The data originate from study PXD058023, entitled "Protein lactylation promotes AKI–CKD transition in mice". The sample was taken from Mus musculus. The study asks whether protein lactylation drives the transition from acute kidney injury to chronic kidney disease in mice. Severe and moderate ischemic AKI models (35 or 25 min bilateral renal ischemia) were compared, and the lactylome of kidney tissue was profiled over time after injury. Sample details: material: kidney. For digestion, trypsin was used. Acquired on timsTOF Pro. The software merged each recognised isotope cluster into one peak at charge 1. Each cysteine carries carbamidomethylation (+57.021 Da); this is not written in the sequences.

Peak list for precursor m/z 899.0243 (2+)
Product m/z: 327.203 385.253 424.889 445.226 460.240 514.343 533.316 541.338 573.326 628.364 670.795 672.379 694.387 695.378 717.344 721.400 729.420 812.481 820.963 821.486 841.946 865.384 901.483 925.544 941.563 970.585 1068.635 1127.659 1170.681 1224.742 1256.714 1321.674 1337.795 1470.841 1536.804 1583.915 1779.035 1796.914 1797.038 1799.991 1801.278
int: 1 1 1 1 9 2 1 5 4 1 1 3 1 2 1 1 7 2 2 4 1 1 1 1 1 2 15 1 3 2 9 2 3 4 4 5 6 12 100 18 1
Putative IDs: {"GVGIK[hydroxyisobutyryl]STPVTVVLPDTK": "probable, 90%"}
Formula: C81H141N19O26; Monoisotopic mass: 1796.0295 Da; Share of listed intensity explained: 70%; Cleavages seen: 10 of 16; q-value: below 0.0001; Source protein: 116 kDa U5 small nuclear ribonucleoprotein component (Eftud2, O08810); Residues: 177-193; Taxon: Mus musculus; Observed mass: 1796.034 Da; Stretches of unproven order: G1-V2, P8-V9, T10-V11, P14-K17
Annotation: [(1797.04, "precursor"), (1068.64, "y10"), (1256.71, "y12"), (460.24, "y4"), (729.42, "b7"), (541.34, "b5"), (1583.92, "y14"), (1470.84, "y13"), (573.33, "y5"), (1337.80, "b13"), (672.38, "y6"), (820.96, "y15++"), (1224.74, "b12"), (628.36, "b6"), (327.20, "b4"), (925.54, "b9")]